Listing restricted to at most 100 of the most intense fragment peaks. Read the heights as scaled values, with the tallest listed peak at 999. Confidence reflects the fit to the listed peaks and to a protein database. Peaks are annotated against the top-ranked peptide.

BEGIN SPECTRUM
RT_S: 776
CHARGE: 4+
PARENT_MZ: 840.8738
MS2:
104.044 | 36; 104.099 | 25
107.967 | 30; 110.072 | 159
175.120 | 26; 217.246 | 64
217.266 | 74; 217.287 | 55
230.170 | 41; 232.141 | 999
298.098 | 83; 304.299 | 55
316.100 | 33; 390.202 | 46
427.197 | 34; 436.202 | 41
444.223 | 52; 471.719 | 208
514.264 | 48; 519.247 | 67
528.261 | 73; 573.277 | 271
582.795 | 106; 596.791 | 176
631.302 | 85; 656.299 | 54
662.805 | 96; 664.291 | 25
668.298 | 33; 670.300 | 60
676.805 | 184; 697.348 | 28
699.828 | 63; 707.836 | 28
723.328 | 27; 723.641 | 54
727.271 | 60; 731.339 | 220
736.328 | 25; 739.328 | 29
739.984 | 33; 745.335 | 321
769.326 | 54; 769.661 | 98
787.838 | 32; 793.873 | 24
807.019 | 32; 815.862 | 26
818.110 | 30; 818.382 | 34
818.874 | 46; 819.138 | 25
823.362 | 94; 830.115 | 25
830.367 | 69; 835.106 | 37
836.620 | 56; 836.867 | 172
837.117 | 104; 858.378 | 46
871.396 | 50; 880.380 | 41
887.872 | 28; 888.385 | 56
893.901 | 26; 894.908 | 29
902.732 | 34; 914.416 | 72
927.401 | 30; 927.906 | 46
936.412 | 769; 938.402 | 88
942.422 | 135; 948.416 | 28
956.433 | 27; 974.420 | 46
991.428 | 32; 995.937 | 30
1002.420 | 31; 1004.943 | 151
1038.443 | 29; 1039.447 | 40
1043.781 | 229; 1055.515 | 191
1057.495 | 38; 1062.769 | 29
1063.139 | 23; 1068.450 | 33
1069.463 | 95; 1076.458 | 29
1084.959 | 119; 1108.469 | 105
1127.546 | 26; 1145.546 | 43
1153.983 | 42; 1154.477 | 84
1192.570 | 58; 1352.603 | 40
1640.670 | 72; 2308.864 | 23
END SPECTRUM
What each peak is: y1 175.120, y2 232.141, y4 444.223, y10 1145.546, y10(2+) 573.277, y13(2+) 707.836, y14(2+) 787.838, y15(2+) 823.362, y16(2+) 887.872, y17(2+) 936.412, y18(2+) 1004.943, y18(3+) 670.300, y19(2+) 1084.959, y19(3+) 723.641, y20(3+) 769.326, y21(3+) 807.019, b1 390.202, b2 519.247, b3 656.299, b5 871.396, b5(2+) 436.202, b6 942.422, b6(2+) 471.719, b7 1055.515, b7(2+) 528.261, b8 1192.570, b8(2+) 596.791, b9 1352.603, b9(2+) 676.805, b10(2+) 745.335, b11(2+) 793.873, b12(2+) 858.378, b13(2+) 893.901, b15(2+) 1002.420, b17(2+) 1108.469, b25(3+) 1043.781, y4-NH3 427.197, y6-NH3 697.348, y8-NH3 956.433, y9-NH3 1057.495, y10-H2O 1127.546, y17-H2O(2+) 927.401, y17-NH3(2+) 927.906, y18-H2O(2+) 995.937, y19-NH3(2+) 1076.458, b9-NH3(2+) 668.298, b10-H2O(2+) 736.328, parent-NH3(4+) 836.620, int. HC(+57.02) 298.098, imm(H) 110.072, whole tag 230.170, y20(3+) iso1 769.661, parent-NH3(4+) iso1 836.867, parent-NH3(4+) iso2 837.117
Suggested sequence: (+229.16)-C(+57.02)EHSQALHC(+57.02)HPEAC(+57.02)GPDATC(+57.02)VNRPDGR
P(correct): 0.99
Modified residues: a TMT 6/10/11-plex tag on the N-terminus, carbamidomethylation on C1, carbamidomethylation on C9, carbamidomethylation on C14 and carbamidomethylation on C20; Theoretical neutral mass: 3359.4604 Da; Mass error: +1.7 ppm; Bond coverage: 18 of 26; Measured neutral mass: 3359.466 Da; Order not fixed by the main ion series: S4-Q5, P16-D17, A18-R23, P24-D25

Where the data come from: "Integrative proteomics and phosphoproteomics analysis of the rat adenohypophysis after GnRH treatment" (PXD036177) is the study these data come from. This sample is of Rattus norvegicus origin. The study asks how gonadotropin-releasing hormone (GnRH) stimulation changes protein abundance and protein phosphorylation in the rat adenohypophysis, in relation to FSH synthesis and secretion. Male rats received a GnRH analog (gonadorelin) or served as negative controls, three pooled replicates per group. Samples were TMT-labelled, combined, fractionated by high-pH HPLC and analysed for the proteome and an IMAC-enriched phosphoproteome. Recorded for this sample: material: adenohypophysis; multiplexed conditions: negative control and GnRH (gonadorelin) treated. The peptides come from proteins digested with trypsin. The spectra come from Q Exactive HF, and fragmentation was by HCD.